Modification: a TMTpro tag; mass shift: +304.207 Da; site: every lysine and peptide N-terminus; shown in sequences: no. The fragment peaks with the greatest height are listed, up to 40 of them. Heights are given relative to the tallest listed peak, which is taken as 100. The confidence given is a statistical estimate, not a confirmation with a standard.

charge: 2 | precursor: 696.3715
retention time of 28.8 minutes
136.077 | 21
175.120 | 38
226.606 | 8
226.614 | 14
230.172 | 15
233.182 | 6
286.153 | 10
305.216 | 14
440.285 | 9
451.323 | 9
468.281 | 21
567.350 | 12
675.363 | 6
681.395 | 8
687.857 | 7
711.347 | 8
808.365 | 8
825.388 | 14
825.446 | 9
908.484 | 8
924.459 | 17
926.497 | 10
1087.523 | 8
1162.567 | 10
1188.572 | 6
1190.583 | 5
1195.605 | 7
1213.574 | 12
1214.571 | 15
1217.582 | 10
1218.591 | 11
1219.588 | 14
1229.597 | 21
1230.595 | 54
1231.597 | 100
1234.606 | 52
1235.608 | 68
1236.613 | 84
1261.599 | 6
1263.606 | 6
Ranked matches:
1. YVNGSTYQR	confident
Modifications: only the fixed ones
Error: +8.5 ppm
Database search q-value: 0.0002
From protein: Pre-mRNA-processing-splicing factor 8 (Prpf8, Q99PV0)
Location: 219-227
Organism: Mus musculus
Stretches of unproven order: G4-S5, Y7-Q8
Peak labels:
136.077 | 21 "Y immonium"
175.120 | 38 "y1"
226.606 | 8 "none"
226.614 | 14 "none"
230.172 | 15 "none"
233.182 | 6 "none"
286.153 | 10 "y2-NH3"
305.216 | 14 "whole tag"
440.285 | 9 "a1"
451.323 | 9 "none"
468.281 | 21 "b1"
567.350 | 12 "b2"
675.363 | 6 "none"
681.395 | 8 "b3"
687.857 | 7 "prec-NH3++"
711.347 | 8 "y6"
808.365 | 8 "y7-NH3"
825.388 | 14 "y7"
825.446 | 9 "b5"
908.484 | 8 "b6-H2O"
924.459 | 17 "y8"
926.497 | 10 "b6"
1087.523 | 8 "none"
1162.567 | 10 "none"
1188.572 | 6 "none"
1190.583 | 5 "none"
1195.605 | 7 "none"
1213.574 | 12 "none"
1214.571 | 15 "none"
1217.582 | 10 "none"
1218.591 | 11 "none"
1219.588 | 14 "none"
1229.597 | 21 "none"
1230.595 | 54 "none"
1231.597 | 100 "none"
1234.606 | 52 "none"
1235.608 | 68 "none"
1236.613 | 84 "none"
1261.599 | 6 "none"
1263.606 | 6 "none"

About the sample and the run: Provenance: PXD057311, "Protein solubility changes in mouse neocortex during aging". The sample under study is from Mus musculus. The sample: run type: fraction series; material: neocortex; fraction: basic pH fraction 64. The sample was digested using trypsin. Instrument: Orbitrap Exploris 480, HCD.